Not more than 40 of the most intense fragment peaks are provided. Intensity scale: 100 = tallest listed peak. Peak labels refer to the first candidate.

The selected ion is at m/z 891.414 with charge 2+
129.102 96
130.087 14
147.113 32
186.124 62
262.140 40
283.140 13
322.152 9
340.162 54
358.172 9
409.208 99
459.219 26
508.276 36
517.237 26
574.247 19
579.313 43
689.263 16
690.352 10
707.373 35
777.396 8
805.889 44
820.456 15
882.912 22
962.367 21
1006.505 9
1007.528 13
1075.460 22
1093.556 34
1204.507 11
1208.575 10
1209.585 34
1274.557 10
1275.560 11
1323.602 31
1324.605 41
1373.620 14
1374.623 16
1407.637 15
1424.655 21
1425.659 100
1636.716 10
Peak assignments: y1 at 147.113, y2 at 262.140, y3 at 409.208, y4 at 508.276, y5 at 579.313, y6 at 707.373, y7 at 820.456, y10 at 1093.556, y11 at 1208.575, y12 at 1323.602, y13 at 1424.655, b4 at 358.172, b5 at 459.219, b6 at 574.247, b10 at 962.367, b11 at 1075.460, b13 at 1274.557, b14 at 1373.620, y1-H2O at 129.102, y1-NH3 at 130.087, y6-NH3 at 690.352, y13-NH3 at 1407.637, b4-H2O at 340.162, internal-GK at 186.124, b13 iso1 at 1275.560, y12 iso1 at 1324.605, b14 iso1 at 1374.623
Peptide matches:
1. GDGKTDDSDAIQAVFDK (0.99)
Mods: none
Chemical formula: C74H116N20O31
Theoretical neutral mass: 1780.8115 Da
Explained intensity: 73%
Bonds covered: 11 of 16
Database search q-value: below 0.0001
Protein match: Rhamnogalacturonase A/B/Epimerase-like pectate lyase domain-containing protein (SMACR_09511, A0A8S8ZC93)
Protein positions: 592-608
Residues the ladder does not order: G1-K4, S8-A10

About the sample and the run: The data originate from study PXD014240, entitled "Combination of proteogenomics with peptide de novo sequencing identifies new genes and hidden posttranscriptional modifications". The sample under study is from Sordaria macrospora. Sample conditions: strain: R19027 (wild type); genotype: wild type; genome: PRJNA391581; material: mycelium; time: 7 days; medium: BMM liquid medium; method: trypsin digestion, pH 8. The proteins were cleaved with trypsin.